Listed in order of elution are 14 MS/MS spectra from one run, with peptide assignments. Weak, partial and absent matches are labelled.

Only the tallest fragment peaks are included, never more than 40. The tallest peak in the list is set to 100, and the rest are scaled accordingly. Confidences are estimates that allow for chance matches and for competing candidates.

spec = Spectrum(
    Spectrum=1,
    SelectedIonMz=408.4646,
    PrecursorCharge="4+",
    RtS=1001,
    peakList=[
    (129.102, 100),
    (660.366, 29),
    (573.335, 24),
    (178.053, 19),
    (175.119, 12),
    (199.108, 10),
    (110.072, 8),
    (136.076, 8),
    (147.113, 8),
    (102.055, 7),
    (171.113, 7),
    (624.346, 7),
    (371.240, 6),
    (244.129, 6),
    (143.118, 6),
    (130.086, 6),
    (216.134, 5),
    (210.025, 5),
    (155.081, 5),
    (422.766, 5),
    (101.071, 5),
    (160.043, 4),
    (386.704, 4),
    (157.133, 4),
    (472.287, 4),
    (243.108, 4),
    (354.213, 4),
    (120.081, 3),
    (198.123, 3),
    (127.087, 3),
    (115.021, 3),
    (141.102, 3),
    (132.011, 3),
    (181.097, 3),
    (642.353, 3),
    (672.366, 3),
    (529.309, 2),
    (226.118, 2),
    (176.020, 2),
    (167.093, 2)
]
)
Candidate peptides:
* NQQADTEALKEQKK (confidence 0.60)
Annotation: 101.071 [immonium Q]; 102.055 [immonium E]; 129.102 [y1-H2O]; 130.086 [y1-NH3]; 147.113 [y1]; 243.108 [b2]; 422.766 [y7++]

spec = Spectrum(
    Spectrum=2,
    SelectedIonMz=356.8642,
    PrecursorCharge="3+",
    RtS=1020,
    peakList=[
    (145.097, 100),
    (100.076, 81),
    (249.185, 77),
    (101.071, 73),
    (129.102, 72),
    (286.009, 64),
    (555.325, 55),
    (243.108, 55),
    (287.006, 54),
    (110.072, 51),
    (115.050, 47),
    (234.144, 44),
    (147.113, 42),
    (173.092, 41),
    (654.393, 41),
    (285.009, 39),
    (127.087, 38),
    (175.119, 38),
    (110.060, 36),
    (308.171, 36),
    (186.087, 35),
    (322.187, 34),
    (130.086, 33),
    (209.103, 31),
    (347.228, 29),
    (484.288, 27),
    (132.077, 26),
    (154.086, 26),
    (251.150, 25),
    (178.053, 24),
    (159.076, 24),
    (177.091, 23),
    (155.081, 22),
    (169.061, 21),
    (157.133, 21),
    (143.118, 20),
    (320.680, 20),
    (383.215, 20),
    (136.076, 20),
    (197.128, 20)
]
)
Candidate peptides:
* ATGGQVAHLSK (confidence 0.99)
Modified residues: none
Formula: C45H77N15O15
Precursor error: -1.5 ppm
Taxon: Macrostomum lignano
Order not shown by the fragments: A1-T2, G3-Q5
Annotation: 101.071 [immonium Q]; 110.072 [immonium H]; 129.102 [y1-H2O]; 130.086 [y1-NH3]; 145.097 [a2]; 147.113 [y1]; 155.081 [b2-H2O]; 173.092 [b2]; 234.144 [y2]; 243.108 [int GGQ]; 308.171 [int VAH]; 322.187 [int AHL]; 347.228 [y3]; 383.215 [y7-NH3++]; 484.288 [y4]; 555.325 [y5]; 654.393 [y6]

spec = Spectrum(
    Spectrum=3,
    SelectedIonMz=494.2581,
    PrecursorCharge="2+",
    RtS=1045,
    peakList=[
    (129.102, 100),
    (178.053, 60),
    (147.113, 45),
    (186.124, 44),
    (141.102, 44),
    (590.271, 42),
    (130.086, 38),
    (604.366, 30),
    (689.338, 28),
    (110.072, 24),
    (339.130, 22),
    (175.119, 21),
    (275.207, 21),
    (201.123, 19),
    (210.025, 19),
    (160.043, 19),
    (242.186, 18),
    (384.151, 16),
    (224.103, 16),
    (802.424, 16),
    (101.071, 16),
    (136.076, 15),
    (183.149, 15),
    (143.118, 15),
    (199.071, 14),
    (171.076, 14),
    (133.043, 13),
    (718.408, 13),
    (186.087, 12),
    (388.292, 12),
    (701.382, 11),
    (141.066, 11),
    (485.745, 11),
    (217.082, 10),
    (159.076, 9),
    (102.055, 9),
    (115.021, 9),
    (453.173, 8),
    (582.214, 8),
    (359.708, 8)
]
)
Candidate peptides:
* (-17.03)-QSANSELKK (confidence 0.99)
Modified residues: cyclisation to pyroglutamate on the N-terminus
Formula: C41H70N12O16
Precursor error: -1.6 ppm
Order not shown by the fragments: Q1-S2, S5-E6
Annotation: 101.071 [immonium Q]; 102.055 [immonium E]; 129.102 [y1-H2O]; 130.086 [y1-NH3]; 147.113 [y1]; 171.076 [a2]; 199.071 [b2]; 275.207 [y2]; 359.708 [y6++]; 384.151 [b4]; 388.292 [y3]; 453.173 [b5-H2O]; 485.745 [parent-NH3++]; 582.214 [b6-H2O]; 604.366 [y5]; 701.382 [y6-NH3]; 718.408 [y6]

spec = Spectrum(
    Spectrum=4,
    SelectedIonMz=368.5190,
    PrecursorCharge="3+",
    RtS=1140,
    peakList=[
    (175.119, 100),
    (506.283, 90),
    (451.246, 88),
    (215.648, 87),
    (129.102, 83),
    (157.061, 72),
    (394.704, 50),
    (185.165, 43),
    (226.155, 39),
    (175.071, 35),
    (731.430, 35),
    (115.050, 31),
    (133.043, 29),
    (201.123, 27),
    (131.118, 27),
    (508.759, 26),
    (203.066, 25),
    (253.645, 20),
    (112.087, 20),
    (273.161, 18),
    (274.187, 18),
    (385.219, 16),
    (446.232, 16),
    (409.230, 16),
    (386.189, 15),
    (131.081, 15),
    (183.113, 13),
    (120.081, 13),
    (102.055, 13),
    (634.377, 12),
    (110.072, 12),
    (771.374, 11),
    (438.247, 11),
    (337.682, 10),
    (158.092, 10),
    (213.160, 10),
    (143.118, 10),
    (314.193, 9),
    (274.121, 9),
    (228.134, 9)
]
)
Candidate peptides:
* SDLNEDVRR (confidence 0.99)
Modified residues: none
Formula: C43H74N16O18
Precursor error: -1.4 ppm
Order not shown by the fragments: V7-R8
Annotation: 102.055 [immonium E]; 112.087 [immonium R-NH3]; 158.092 [y1-NH3]; 175.071 [a2]; 175.119 [y1]; 203.066 [b2]; 215.648 [y3++]; 228.134 [int LN]; 273.161 [y4++]; 314.193 [y2-NH3]; 337.682 [y5++]; 386.189 [y6-NH3++]; 394.704 [y6++]; 451.246 [y7++]; 508.759 [y8++]; 771.374 [y6-NH3]
Looks chimeric with: VLC(+57.02)PKPPHR [z=3] - 213.160 [b2]; 409.230 [y3]; 506.283 [y4]; 634.377 [y5]; 731.430 [y6]

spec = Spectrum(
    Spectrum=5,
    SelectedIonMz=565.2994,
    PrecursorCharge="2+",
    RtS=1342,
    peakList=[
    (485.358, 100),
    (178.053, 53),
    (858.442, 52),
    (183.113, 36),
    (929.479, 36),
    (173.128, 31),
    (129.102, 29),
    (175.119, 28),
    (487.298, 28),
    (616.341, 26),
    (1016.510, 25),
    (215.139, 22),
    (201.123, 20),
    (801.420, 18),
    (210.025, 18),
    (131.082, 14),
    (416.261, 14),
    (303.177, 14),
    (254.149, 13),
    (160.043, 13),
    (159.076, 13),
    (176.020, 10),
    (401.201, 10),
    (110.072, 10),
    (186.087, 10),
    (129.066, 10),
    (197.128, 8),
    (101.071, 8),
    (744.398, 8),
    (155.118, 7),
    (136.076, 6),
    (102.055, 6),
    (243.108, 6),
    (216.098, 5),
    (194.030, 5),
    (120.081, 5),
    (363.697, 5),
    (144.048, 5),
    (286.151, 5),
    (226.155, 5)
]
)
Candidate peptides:
* LSAGGQEALQR (confidence 0.99)
Modified residues: none
Formula: C46H80N16O17
Precursor error: -4.0 ppm
Order not shown by the fragments: none
Annotation: 101.071 [immonium Q]; 102.055 [immonium E]; 129.066 [int AG]; 131.082 [int SA-CO]; 159.076 [int SA]; 173.128 [a2]; 175.119 [y1]; 183.113 [b2-H2O]; 186.087 [int GQ]; 201.123 [b2]; 216.098 [int SAG]; 243.108 [int GGQ]; 254.149 [b3-H2O]; 286.151 [y2-NH3]; 303.177 [y2]; 363.697 [y6-H2O++]; 416.261 [y3]; 487.298 [y4]; 616.341 [y5]; 744.398 [y6]; 801.420 [y7]; 858.442 [y8]; 929.479 [y9]; 1016.510 [y10]

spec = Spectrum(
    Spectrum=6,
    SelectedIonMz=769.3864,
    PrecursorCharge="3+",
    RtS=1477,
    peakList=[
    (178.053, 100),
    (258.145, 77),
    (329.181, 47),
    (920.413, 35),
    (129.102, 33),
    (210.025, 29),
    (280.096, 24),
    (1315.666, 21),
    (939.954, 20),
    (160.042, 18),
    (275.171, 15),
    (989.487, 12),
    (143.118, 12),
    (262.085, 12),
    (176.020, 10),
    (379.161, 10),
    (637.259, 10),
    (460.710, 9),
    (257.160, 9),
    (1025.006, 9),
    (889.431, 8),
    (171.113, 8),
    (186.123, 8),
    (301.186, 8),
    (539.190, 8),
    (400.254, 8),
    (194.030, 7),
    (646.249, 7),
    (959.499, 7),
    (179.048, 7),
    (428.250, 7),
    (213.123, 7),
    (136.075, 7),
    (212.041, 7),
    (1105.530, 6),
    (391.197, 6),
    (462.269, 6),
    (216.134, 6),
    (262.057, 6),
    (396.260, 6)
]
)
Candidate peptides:
* SGLAVTC(+57.02)SSKPIGKPSVSC(+57.02)DQK (confidence 0.90)
Modified residues: carbamidomethylation on C7 and carbamidomethylation on C19
Formula: C95H164N28O34S2
Precursor error: -1.4 ppm
Order not shown by the fragments: S1-L3, C7-K10, P11-I12, G13-K14, P15-V17, S18-D20, Q21-K22
Annotation: 129.102 [y1-H2O]; 143.118 [int GL-CO]; 171.113 [int GL]; 186.123 [int GK]; 216.134 [int SK]; 257.160 [y2-H2O]; 258.145 [b3]; 262.085 [int TC(+57.02)]; 275.171 [y2]; 301.186 [a4]; 329.181 [b4]; 396.260 [int KPIG]; 400.254 [a5]; 428.250 [b5]; 460.710 [y8++]; 637.259 [y5]; 646.249 [int PSVSC(+57.02)D]; 889.431 [y16++]; 920.413 [y8]; 939.954 [y17++]; 989.487 [y18++]; 1025.006 [y19++]; 1105.530 [y10]; 1315.666 [y12]

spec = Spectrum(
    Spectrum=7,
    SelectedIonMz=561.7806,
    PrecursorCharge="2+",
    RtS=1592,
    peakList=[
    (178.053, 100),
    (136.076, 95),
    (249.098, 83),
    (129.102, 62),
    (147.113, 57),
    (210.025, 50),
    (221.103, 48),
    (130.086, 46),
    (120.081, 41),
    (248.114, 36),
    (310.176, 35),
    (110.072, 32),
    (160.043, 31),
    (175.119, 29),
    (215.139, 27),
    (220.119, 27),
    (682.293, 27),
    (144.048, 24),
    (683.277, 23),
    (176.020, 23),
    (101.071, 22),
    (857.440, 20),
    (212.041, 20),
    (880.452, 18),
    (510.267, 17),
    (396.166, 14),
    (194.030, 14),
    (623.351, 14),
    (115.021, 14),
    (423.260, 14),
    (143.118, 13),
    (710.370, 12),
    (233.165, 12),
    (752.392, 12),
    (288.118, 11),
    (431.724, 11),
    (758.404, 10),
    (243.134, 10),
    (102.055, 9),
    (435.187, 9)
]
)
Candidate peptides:
* QHFTADLYK (confidence 0.99)
Modified residues: none
Formula: C52H75N13O15
Precursor error: -3.5 ppm
Order not shown by the fragments: Q1-H2, T4-D6
Annotation: 101.071 [a1]; 110.072 [immonium H]; 120.081 [immonium F]; 129.102 [y1-H2O]; 130.086 [y1-NH3]; 136.076 [immonium Y]; 147.113 [y1]; 248.114 [b2-H2O]; 249.098 [b2-NH3]; 288.118 [int TAD]; 310.176 [y2]; 396.166 [b3-NH3]; 423.260 [y3]; 435.187 [int FTAD]; 682.293 [b6-H2O]; 683.277 [b6-NH3]; 710.370 [y6]; 857.440 [y7]

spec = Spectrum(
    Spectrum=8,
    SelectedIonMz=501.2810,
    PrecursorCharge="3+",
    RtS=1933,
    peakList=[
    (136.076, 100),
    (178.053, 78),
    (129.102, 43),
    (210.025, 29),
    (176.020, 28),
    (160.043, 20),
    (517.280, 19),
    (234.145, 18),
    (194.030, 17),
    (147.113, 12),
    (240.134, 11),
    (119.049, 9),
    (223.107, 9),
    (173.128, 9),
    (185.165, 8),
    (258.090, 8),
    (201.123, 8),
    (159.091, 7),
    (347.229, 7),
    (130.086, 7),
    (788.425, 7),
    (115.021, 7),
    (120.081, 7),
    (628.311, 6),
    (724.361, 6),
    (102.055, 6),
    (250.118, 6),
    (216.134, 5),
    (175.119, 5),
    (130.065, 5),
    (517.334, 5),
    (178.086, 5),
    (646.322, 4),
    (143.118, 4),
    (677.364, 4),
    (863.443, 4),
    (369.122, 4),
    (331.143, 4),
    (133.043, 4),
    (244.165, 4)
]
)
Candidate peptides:
* EKTIALTVEPC(+57.02)IK (confidence 0.90)
Modified residues: carbamidomethylation on C11
Formula: C66H116N16O21S
Precursor error: -0.7 ppm
Order not shown by the fragments: E1-V8, P10-I12
Annotation: 102.055 [a1]; 129.102 [y1-H2O]; 130.086 [y1-NH3]; 133.043 [immonium C(cam)]; 147.113 [y1]; 240.134 [b2-H2O]; 517.280 [y4]; 628.311 [y5-H2O]; 646.322 [y5]

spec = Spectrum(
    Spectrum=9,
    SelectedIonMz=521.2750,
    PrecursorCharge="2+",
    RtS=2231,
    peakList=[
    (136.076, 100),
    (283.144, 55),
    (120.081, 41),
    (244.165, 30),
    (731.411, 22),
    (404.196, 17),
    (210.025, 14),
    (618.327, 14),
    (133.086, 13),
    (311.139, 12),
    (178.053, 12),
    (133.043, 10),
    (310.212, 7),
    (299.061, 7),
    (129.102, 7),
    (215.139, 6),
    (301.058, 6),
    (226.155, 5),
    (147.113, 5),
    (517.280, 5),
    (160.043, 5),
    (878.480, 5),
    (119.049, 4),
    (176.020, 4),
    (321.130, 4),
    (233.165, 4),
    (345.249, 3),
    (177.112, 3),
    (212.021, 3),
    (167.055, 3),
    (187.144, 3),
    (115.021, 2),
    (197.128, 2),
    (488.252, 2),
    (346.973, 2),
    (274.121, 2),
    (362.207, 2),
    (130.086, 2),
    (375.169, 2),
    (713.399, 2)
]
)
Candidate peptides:
* YFLTLC(+57.02)PK (confidence 0.99)
Modified residues: carbamidomethylation on C6
Formula: C50H76N10O12S
Precursor error: -1.0 ppm
Order not shown by the fragments: none
Annotation: 120.081 [immonium F]; 129.102 [y1-H2O]; 130.086 [y1-NH3]; 133.043 [immonium C(cam)]; 136.076 [immonium Y]; 147.113 [y1]; 187.144 [int LT-CO]; 197.128 [int LT-H2O]; 215.139 [int LT]; 226.155 [y2-H2O]; 244.165 [y2]; 274.121 [int LC(+57.02)]; 283.144 [a2]; 311.139 [b2]; 362.207 [int FLT]; 375.169 [int TLC(+57.02)]; 404.196 [y3]; 488.252 [int LTLC(+57.02)]; 517.280 [y4]; 618.327 [y5]; 713.399 [y6-H2O]; 731.411 [y6]; 878.480 [y7]

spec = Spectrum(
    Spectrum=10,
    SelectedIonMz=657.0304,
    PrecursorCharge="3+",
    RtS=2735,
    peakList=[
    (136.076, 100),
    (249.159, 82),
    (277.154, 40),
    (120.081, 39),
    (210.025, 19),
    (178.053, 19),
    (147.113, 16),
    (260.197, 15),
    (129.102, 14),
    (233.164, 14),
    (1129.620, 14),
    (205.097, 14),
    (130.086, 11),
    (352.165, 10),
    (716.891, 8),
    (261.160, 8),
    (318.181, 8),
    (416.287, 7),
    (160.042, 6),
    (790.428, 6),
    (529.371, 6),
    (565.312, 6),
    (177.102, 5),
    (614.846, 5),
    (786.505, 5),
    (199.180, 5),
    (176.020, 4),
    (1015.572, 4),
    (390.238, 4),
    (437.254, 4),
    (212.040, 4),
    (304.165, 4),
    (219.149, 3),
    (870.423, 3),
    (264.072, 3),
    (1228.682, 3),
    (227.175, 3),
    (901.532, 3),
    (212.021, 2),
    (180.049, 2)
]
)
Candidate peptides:
* YLLFGFVNNDKEIGVLK (confidence 0.99)
Modified residues: none
Formula: C94H145N21O25
Precursor error: -1.4 ppm
Order not shown by the fragments: Y1-L2, G5-F6, K11-E12, G14-V15
Annotation: 120.081 [immonium F]; 129.102 [y1-H2O]; 130.086 [y1-NH3]; 136.076 [immonium Y]; 147.113 [y1]; 177.102 [int FG-CO]; 199.180 [int LL-CO]; 205.097 [int FG]; 227.175 [int LL]; 233.164 [int LF-CO]; 249.159 [a2]; 260.197 [y2]; 261.160 [int LF]; 277.154 [b2]; 304.165 [int GFV]; 318.181 [int LFG]; 352.165 [int FGF]; 390.238 [b3]; 416.287 [y4]; 529.371 [y5]; 565.312 [y10++]; 614.846 [y11++]; 716.891 [y13++]; 786.505 [y7]; 790.428 [y14++]; 901.532 [y8]; 1015.572 [y9]; 1129.620 [y10]; 1228.682 [y11]

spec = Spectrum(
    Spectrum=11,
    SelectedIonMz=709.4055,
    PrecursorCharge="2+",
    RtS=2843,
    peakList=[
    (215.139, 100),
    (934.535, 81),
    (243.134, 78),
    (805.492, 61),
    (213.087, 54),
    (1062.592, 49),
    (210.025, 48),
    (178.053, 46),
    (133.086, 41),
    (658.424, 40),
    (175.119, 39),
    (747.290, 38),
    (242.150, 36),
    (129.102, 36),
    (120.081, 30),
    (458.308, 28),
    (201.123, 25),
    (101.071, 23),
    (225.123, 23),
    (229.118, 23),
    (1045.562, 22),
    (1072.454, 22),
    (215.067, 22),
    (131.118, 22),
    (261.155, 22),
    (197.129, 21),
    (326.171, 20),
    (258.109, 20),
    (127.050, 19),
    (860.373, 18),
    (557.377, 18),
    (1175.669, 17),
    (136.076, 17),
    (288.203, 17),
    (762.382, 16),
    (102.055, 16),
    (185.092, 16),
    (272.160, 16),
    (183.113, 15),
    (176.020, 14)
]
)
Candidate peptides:
* ELLQEFTVAVLR (confidence 0.99)
Modified residues: none
Formula: C65H108N16O19
Precursor error: -0.9 ppm
Order not shown by the fragments: E1-L2, A9-V10
Annotation: 101.071 [immonium Q]; 102.055 [a1]; 120.081 [immonium F]; 175.119 [y1]; 183.113 [int TV-H2O]; 201.123 [int TV]; 215.139 [a2]; 225.123 [b2-H2O]; 242.150 [int LQ]; 243.134 [b2]; 258.109 [int QE]; 272.160 [int TVA]; 288.203 [y2]; 458.308 [y4]; 557.377 [y5]; 658.424 [y6]; 805.492 [y7]; 934.535 [y8]; 1045.562 [y9-NH3]; 1062.592 [y9]; 1175.669 [y10]

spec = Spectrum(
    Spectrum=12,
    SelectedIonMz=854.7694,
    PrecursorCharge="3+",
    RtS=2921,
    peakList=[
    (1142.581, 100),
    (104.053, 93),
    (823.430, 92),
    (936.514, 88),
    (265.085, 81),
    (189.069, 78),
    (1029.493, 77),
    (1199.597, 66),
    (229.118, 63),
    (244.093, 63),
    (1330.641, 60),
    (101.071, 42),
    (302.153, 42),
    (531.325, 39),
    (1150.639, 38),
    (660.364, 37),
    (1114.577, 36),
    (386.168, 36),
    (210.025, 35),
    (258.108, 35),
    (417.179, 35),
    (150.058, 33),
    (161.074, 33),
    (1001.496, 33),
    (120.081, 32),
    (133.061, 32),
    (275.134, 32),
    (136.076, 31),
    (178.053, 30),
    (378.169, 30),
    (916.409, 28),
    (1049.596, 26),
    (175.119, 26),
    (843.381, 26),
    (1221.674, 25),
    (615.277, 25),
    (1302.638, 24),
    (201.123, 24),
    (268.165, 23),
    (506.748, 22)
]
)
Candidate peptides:
* AADQPDDKSTAQLATILYEAATLR (confidence 0.90)
Modified residues: none
Formula: C110H180N30O40
Precursor error: -4.3 ppm
Order not shown by the fragments: A1-D3, P5-L13, A20-L23
Annotation: 101.071 [immonium Q]; 136.076 [immonium Y]; 175.119 [y1]; 258.108 [b3]; 386.168 [b4]; 531.325 [y5]; 660.364 [y6]; 823.430 [y7]; 936.514 [y8]; 1049.596 [y9]; 1150.639 [y10]; 1221.674 [y11]

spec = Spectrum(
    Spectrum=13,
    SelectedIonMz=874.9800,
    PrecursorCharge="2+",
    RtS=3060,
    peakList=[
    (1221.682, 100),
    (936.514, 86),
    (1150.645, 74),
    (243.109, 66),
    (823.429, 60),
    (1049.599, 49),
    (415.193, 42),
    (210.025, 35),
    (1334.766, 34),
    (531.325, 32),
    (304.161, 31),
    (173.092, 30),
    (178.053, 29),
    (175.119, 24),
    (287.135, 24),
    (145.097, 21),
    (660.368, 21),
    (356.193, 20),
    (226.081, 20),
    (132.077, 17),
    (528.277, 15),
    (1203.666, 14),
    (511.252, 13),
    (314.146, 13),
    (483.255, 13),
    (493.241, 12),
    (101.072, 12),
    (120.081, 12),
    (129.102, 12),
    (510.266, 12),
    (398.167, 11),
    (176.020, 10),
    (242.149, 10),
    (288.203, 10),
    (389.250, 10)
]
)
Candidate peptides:
* TANQLATILYEAATLR (confidence 0.99)
Modified residues: none
Formula: C77H129N21O25
Precursor error: -0.8 ppm
Order not shown by the fragments: T1-A2
Annotation: 101.072 [immonium Q]; 145.097 [a2]; 173.092 [b2]; 175.119 [y1]; 242.149 [int QL]; 243.109 [int NQ]; 287.135 [b3]; 288.203 [y2]; 314.146 [int ANQ]; 356.193 [int NQL]; 389.250 [y3]; 398.167 [b4-NH3]; 415.193 [b4]; 510.266 [b5-H2O]; 511.252 [b5-NH3]; 528.277 [b5]; 531.325 [y5]; 660.368 [y6]; 823.429 [y7]; 936.514 [y8]; 1049.599 [y9]; 1150.645 [y10]; 1203.666 [y11-H2O]; 1221.682 [y11]; 1334.766 [y12]

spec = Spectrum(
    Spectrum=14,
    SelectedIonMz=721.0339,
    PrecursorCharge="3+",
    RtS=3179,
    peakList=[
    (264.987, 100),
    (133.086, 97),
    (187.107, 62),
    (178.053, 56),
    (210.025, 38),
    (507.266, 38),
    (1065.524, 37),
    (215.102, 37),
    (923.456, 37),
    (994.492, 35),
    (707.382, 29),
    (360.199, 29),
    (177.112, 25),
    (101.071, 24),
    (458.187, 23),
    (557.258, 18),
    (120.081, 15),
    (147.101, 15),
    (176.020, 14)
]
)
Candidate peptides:
* DVENVVGLAAQAASETVFGQR (confidence 0.90)
Modified residues: none
Formula: C92H149N27O33
Precursor error: -0.6 ppm
Order not shown by the fragments: D1-V2, E3-N4, V6-Q11, S14-E15, T16-V17, G19-R21
Annotation: 101.071 [immonium Q]; 120.081 [immonium F]; 187.107 [a2]; 215.102 [b2]; 360.199 [y3]; 458.187 [b4]; 507.266 [y4]; 557.258 [b5]; 707.382 [y6]; 923.456 [y8]; 994.492 [y9]; 1065.524 [y10]

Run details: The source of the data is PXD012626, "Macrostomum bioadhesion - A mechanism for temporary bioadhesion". Sample species: Macrostomum lignano. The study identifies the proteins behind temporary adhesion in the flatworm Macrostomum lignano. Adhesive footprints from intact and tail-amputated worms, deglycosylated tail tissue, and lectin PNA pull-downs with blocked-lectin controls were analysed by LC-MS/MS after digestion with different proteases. Footprint, tail tissue or PNA pull-down proteins reduced (DTT), alkylated (iodoacetamide), digested with trypsin, chymotrypsin, V8, LysC or LysN, ZipTip C18 cleanup; nano-HPLC C18 column coupled to Q Exactive. Experimental condition: strain: DV1; material: adhesive footprints. The protein sample was treated with trypsin for digestion. The instrument in this experiment was Q Exactive; ions were fragmented by HCD.